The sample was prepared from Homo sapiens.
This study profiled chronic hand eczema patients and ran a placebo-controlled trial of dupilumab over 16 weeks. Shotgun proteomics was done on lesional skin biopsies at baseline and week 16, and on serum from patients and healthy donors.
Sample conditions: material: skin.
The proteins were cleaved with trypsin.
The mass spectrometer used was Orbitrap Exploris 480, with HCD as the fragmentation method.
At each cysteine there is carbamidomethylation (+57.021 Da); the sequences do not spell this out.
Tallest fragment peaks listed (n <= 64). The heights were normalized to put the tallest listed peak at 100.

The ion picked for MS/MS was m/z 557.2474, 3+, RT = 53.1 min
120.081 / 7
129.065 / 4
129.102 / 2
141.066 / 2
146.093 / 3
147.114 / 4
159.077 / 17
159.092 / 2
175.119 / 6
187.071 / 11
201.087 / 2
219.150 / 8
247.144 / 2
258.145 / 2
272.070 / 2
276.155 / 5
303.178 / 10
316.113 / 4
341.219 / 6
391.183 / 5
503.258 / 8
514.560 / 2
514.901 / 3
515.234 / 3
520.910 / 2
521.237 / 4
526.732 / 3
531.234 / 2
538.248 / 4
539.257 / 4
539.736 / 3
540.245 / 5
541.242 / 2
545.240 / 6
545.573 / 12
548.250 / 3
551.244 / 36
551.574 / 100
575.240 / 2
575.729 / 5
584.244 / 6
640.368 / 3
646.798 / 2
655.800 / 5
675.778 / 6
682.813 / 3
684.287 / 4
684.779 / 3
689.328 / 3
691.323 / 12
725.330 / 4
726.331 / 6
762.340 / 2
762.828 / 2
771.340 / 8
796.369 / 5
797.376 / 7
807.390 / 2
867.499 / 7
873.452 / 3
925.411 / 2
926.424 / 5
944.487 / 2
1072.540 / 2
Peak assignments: -
Best match: no confident match